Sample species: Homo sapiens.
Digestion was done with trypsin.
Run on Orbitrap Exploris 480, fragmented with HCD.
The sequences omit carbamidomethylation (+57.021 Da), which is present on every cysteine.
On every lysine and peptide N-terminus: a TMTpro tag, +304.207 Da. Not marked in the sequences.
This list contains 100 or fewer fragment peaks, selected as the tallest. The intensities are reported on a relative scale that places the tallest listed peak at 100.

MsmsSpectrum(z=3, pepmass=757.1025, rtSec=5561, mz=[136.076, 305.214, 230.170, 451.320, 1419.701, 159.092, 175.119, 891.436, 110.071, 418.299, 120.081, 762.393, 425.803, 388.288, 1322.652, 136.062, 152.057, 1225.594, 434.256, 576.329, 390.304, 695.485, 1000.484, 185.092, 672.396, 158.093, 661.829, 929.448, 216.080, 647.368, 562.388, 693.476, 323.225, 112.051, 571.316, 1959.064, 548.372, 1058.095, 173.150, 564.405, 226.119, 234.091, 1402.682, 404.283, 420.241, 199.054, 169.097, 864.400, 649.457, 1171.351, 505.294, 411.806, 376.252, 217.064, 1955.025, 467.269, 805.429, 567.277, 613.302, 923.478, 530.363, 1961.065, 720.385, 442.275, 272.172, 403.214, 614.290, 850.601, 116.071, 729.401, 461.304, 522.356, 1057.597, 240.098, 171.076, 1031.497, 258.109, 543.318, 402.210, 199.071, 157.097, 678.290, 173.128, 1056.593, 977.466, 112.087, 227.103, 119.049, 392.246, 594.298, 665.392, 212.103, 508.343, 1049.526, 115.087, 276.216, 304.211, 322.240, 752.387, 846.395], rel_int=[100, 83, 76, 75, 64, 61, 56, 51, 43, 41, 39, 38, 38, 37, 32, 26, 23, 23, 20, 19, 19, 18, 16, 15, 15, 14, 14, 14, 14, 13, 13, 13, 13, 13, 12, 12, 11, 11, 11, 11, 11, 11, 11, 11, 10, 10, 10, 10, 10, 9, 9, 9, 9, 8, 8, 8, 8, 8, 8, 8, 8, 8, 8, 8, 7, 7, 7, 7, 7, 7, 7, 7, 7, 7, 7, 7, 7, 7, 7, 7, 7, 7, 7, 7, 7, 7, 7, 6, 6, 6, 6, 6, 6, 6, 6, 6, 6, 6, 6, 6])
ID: LKPPPQASFTSNAFR
Posterior probability: 99%
Also possible: nothing close
Modifications: only the fixed ones
Species: Homo sapiens
Labelled peaks:
175.119  y1
594.298  y5
929.448  y8
1000.484  y9
1225.594  y11
613.302  y11++
1322.652  y12
661.829  y12++
1419.701  y13
418.299  b1
850.601  b2
425.803  b2++
158.093  y1-NH3
1402.682  y13-NH3
390.304  a1
112.087  R-NH3 immonium
120.081  F immonium
305.214  intact tag